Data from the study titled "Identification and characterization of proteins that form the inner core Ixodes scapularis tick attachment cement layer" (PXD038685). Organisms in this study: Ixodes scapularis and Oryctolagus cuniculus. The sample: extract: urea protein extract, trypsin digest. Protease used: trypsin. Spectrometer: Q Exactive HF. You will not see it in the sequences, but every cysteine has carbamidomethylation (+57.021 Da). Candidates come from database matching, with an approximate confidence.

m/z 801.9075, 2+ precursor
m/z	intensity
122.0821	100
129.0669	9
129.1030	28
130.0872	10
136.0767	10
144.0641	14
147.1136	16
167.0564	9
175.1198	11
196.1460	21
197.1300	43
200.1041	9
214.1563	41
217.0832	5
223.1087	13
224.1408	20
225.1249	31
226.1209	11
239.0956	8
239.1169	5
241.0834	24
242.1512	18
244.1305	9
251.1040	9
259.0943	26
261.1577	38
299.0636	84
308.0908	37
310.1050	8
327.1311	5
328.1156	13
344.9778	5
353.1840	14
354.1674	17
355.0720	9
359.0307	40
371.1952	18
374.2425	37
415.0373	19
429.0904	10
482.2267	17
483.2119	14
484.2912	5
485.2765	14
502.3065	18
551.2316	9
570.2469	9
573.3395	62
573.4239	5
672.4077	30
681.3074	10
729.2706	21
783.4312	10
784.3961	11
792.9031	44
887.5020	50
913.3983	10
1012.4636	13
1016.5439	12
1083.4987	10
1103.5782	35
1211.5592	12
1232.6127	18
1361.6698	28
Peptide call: QLEESESQVAQLNK (99%)
Elemental formula: C66H111N19O27; Calculated monoisotopic mass: 1601.7897 Da; Mass error: +6.7 ppm; Intensity explained: 58%; Cleavages seen: 11 of 13; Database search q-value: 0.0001; Order taken from the database: Q1-L2, S7-Q8
Matched peaks:
122.0821	100	n/a
129.0669	9	n/a
129.1030	28	y1-H2O
130.0872	10	y1-NH3
136.0767	10	n/a
144.0641	14	n/a
147.1136	16	y1
167.0564	9	n/a
175.1198	11	n/a
196.1460	21	n/a
197.1300	43	n/a
200.1041	9	AQ internal
214.1563	41	a2
217.0832	5	ES internal
223.1087	13	n/a
224.1408	20	b2-H2O
225.1249	31	b2-NH3
226.1209	11	n/a
239.0956	8	n/a
239.1169	5	n/a
241.0834	24	EE-H2O internal
242.1512	18	b2
244.1305	9	y2-NH3
251.1040	9	n/a
259.0943	26	EE internal
261.1577	38	y2
299.0636	84	n/a
308.0908	37	n/a
310.1050	8	n/a
327.1311	5	n/a
328.1156	13	n/a
344.9778	5	n/a
353.1840	14	b3-H2O
354.1674	17	b3-NH3
355.0720	9	n/a
359.0307	40	n/a
371.1952	18	b3
374.2425	37	y3
415.0373	19	n/a
429.0904	10	n/a
482.2267	17	b4-H2O
483.2119	14	b4-NH3
484.2912	5	y4-H2O
485.2765	14	y4-NH3
502.3065	18	y4
551.2316	9	n/a
570.2469	9	b5-NH3
573.3395	62	y5
573.4239	5	n/a
672.4077	30	y6
681.3074	10	n/a
729.2706	21	n/a
783.4312	10	n/a
784.3961	11	n/a
792.9031	44	parent-H2O++
887.5020	50	y8
913.3983	10	b8-H2O
1012.4636	13	b9-H2O
1016.5439	12	y9
1083.4987	10	b10-H2O
1103.5782	35	y10
1211.5592	12	b11-H2O
1232.6127	18	y11
1361.6698	28	y12